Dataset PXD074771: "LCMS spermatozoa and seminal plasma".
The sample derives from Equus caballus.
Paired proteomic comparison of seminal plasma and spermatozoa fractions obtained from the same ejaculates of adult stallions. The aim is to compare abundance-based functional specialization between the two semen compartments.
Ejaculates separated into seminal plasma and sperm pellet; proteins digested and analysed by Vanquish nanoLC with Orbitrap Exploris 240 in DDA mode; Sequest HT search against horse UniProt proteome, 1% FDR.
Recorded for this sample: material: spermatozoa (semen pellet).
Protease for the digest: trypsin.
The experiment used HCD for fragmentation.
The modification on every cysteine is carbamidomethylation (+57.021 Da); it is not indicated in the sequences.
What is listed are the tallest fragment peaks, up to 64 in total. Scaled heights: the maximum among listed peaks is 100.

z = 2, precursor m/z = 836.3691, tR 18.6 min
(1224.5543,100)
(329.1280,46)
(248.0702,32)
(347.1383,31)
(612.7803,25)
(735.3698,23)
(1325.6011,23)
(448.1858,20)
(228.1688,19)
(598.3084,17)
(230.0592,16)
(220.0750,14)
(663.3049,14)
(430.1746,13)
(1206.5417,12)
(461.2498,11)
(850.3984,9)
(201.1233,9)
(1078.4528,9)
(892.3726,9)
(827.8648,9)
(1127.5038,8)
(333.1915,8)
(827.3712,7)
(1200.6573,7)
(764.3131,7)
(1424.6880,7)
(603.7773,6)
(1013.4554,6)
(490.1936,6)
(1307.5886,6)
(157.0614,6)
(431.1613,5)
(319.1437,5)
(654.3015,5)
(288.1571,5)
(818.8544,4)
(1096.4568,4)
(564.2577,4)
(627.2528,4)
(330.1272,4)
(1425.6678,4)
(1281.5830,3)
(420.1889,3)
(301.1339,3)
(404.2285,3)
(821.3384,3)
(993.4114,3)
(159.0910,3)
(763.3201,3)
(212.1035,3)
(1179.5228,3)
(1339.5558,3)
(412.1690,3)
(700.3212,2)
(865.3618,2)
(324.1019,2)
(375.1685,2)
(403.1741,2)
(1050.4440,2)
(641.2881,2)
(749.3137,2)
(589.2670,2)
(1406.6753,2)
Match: CSVTPNYDHHGAWK [0.99]
Molecular formula: C73H102N22O22S; Theoretical neutral mass: 1670.7260 Da; Precursor error: -1.4 ppm; Cleavages seen: 12 of 13; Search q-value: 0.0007; Order not shown by the fragments: C1-S2
Peak identities:
| m/z | ion |
|---|---|
| 333.1915 | y2 |
| 404.2285 | y3 |
| 461.2498 | y4 |
| 598.3084 | y5 |
| 735.3698 | y6 |
| 850.3984 | y7 |
| 1013.4554 | y8 |
| 1127.5038 | y9 |
| 564.2577 | y9 2+ |
| 1224.5543 | y10 |
| 612.7803 | y10 2+ |
| 1325.6011 | y11 |
| 663.3049 | y11 2+ |
| 248.0702 | b2 |
| 347.1383 | b3 |
| 448.1858 | b4 |
| 1339.5558 | b12 |
| 763.3201 | b13 2+ |
| 1206.5417 | y10-H2O |
| 603.7773 | y10-H2O 2+ |
| 1307.5886 | y11-H2O |
| 654.3015 | y11-H2O 2+ |
| 1406.6753 | y12-H2O |
| 230.0592 | b2-H2O |
| 329.1280 | b3-H2O |
| 430.1746 | b4-H2O |
| 220.0750 | a2 |
| 319.1437 | a3 |
| 420.1889 | a4 |
| 827.3712 | p-H2O 2+ |
| 827.8648 | p-NH3 2+ |
| 201.1233 | int. VT |
| 212.1035 | int. PN |
| 288.1571 | int. SVT |
| 375.1685 | int. PNY |
| 490.1936 | int. PNYD |
| 627.2528 | int. PNYDH |
| 764.3131 | int. PNYDHH |
| 159.0910 | imm. W |